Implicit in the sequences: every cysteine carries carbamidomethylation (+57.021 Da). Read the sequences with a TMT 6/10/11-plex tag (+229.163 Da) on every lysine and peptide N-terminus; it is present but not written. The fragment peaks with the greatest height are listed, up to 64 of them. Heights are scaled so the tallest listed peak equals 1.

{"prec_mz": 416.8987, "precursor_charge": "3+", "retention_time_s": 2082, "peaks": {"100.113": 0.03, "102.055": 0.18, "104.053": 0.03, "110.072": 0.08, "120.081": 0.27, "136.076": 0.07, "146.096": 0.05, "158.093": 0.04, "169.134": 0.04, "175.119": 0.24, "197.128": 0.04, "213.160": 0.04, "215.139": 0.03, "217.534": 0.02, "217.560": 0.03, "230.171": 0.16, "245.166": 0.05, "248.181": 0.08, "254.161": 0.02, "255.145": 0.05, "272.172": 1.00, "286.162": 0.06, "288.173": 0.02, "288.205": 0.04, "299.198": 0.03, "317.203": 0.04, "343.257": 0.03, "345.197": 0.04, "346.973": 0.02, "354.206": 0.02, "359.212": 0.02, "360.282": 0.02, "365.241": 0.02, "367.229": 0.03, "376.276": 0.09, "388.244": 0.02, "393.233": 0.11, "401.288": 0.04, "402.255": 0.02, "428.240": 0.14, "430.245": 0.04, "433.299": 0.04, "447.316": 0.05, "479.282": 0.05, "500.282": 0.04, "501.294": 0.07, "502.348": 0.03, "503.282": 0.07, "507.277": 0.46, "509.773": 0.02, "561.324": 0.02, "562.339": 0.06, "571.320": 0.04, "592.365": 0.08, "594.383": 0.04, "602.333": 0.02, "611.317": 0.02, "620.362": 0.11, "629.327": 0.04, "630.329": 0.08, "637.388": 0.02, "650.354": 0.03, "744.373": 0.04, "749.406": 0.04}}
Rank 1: YNIELDPR [firm]
Mods: only the fixed ones
Elemental formula: C53[13C]4H90N13[15N]O17
Calculated monoisotopic mass: 1247.6713 Da
Intensity explained: 56%
Bond coverage: 6 of 7
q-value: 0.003
Residues whose order the peaks leave open: L5-D6
Peak labels: y1 (175.119); y2 (272.172); y4 (500.282); y5 (629.327); b1 (393.233); b2 (507.277); b3 (620.362); b4 (749.406); y1-NH3 (158.093); y2-H2O (254.161); y2-NH3 (255.145); y5-H2O (611.317); a1 (365.241); a2 (479.282); a3 (592.365); immonium E (102.055); immonium Y (136.076); whole tag (230.171)

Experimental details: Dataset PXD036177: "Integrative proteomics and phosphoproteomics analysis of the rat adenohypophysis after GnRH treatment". Sample organism: Rattus norvegicus. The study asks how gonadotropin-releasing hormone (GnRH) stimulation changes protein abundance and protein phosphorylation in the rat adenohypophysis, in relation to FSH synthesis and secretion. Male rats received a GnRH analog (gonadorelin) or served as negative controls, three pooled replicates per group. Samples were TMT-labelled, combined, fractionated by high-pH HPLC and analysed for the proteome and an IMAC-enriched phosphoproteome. Sample conditions: material: adenohypophysis; multiplexed conditions: negative control and GnRH (gonadorelin) treated. The sample was digested using trypsin. MS2 spectra: HCD, acquired on Q Exactive HF.